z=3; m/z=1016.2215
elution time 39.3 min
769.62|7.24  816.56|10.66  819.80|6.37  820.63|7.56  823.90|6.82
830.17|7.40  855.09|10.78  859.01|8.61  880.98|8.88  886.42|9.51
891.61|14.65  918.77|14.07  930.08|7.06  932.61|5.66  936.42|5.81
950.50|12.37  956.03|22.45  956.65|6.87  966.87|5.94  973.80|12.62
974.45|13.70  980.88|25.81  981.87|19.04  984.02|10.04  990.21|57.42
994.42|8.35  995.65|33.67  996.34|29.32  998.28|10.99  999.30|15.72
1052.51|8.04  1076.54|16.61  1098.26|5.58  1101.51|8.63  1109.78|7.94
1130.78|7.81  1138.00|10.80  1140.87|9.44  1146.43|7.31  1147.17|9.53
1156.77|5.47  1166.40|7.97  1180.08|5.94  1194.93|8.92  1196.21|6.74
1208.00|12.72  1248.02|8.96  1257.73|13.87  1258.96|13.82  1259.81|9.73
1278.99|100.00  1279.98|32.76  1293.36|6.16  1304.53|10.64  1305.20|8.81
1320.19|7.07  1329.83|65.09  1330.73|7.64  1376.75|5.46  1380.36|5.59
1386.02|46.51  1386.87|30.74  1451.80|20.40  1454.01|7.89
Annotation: 830.17 [y17^2+] | 1130.78 [y11] | 1138.00 [y22^2+] | 1194.93 [y23^2+] | 1257.73 [b24^2+] | 1278.99 [y25^2+] | 1386.02 [y27^2+]
Peptide: YIITPAIFNILENTGKGAGGEIQLTDGLK
Certainty: leaning, 70%
Observed mass: 3045.643 Da

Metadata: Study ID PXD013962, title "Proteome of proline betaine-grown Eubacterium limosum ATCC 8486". Taxon: Eubacterium limosum. Conditions of this sample: strain: ATCC 8486; material: cells; medium: defined medium with 50 mM proline betaine; treatment: growth substrate proline betaine. For digestion, trypsin was used. Instrument used: Orbitrap Fusion. Fragment m/z values are accurate only to about 0.5.